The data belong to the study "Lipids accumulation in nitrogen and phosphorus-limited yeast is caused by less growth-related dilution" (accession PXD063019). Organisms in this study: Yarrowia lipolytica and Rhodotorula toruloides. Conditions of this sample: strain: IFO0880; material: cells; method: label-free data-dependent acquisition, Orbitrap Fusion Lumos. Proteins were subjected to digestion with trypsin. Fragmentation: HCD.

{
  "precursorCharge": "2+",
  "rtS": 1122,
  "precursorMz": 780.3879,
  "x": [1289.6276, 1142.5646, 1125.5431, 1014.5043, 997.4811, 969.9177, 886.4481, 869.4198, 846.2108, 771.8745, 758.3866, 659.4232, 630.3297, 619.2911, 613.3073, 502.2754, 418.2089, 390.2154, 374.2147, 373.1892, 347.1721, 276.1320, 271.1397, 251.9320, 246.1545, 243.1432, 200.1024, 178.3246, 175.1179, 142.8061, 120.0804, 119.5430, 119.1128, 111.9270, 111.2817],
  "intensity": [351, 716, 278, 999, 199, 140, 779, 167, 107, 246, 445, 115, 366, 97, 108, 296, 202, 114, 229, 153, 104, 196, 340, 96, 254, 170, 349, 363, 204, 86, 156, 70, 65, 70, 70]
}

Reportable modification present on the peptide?
No modifications to list.

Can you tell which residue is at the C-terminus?
Arginine [R].

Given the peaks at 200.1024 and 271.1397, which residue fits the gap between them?
For a gap of 71.0373, the match is alanine (A), with residue mass 71.0371.

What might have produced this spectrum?
  AGAAFQQQQQQQAR (99%)

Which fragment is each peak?
1014.5043 y8; 886.4481 y7; 1142.5646 y9; 758.3866 y6; 630.3297 y5; 1289.6276 y10; 200.1024 b3; 271.1397 b4; 502.2754 y4; 1125.5431 y9-NH3; 246.1545 y2; 771.8745 prec-NH3++; 374.2147 y3; 175.1179 y1; 418.2089 b5; 997.4811 y8-NH3; 276.1320 internal FQ; 243.1432 a4; 869.4198 y7-NH3; 120.0804 F immonium; 390.2154 a5; 613.3073 y5-NH3; 347.1721 internal AFQ